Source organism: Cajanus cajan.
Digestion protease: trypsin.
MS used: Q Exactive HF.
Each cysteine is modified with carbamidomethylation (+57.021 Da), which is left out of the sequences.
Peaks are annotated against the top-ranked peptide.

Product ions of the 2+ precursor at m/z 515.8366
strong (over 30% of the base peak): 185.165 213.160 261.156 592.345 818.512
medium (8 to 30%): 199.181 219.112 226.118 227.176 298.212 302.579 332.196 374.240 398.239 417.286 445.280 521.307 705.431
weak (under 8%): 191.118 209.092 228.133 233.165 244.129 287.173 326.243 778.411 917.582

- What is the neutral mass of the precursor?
  With 1.00728 as the proton mass, (m/z − 1.00728) × 2 = 1029.659 Da.

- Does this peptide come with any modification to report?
  None.

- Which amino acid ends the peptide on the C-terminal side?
  Residue: lysine (K).

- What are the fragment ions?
  185.165 a2 | 213.160 b2 | 818.512 y7 | 592.345 y5 | 261.156 y2 | 227.176 LL internal | 705.431 y6 | 298.212 LLA internal | 521.307 y4 | 374.240 y3 | 332.196 LAF internal | 199.181 LL-28 internal | 445.280 LLAF internal | 219.112 AF internal | 326.243 b3 | 244.129 y2-17 | 228.133 LN internal | 191.118 AF-28 internal | 917.582 y8

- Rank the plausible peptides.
  IVLLAFLNK
Match probability: 0.99

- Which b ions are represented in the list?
  b2 and b3.